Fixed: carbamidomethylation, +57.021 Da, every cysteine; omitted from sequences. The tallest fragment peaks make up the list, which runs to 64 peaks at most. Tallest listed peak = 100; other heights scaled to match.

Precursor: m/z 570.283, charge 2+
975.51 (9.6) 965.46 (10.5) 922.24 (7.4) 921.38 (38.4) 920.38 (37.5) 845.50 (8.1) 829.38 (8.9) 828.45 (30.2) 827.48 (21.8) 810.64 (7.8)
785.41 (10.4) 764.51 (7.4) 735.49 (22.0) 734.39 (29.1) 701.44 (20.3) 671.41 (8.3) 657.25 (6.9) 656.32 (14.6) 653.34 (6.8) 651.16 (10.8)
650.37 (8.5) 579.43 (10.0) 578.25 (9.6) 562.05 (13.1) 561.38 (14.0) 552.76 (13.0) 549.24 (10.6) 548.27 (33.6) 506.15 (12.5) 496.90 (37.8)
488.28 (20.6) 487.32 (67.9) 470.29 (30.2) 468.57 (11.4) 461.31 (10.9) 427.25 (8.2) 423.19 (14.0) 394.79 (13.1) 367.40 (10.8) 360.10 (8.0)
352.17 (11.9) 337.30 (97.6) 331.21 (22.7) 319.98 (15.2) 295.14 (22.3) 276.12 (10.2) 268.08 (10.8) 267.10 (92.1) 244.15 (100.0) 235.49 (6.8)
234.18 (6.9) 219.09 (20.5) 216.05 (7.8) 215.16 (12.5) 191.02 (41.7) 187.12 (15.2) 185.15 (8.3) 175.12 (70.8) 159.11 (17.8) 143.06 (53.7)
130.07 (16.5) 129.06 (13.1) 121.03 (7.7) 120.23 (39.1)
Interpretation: FFGDADGVRR
Confidence: confident, 99%
Could also be: nothing close
Formula: C50H74N16O15 | Calculated mass: 1138.5520 Da | Share of listed intensity explained: 40% | Cleavages seen: 7 of 9 | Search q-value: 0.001 | Source protein: Putative aminotransferase MSMEG_6286/MSMEI_6121 (MSMEG_6286, A0R5R7) | Location: 302-311 | Taxon: Mycolicibacterium smegmatis | Stretches of unproven order: A5-D6, G7-V8
Matched peaks: 175.12 y1, 267.10 a2, 295.14 b2, 331.21 y2, 337.30 y6(2+), 352.17 b3, 394.79 y7(2+), 423.19 y8(2+), 487.32 y4, 488.28 y4 isotope, 496.90 y9(2+), 561.38 parent-H2O(2+), 653.34 b6, 656.32 y6-NH3, 657.25 y6-NH3 isotope, 827.48 y8-H2O, 845.50 y8, 965.46 b9, 975.51 y9-NH3

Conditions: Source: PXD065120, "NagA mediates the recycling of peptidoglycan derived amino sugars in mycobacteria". organism=Mycolicibacterium smegmatis. Sample details: material: whole cells; medium: Middlebrook 7H9; time: mid-exponential phase (OD600 0.8); genotype: nagA deletion mutant. Peptides were generated by digestion with trypsin. Spectra from Orbitrap Fusion. The fragment scans are low resolution (about ±0.5 m/z).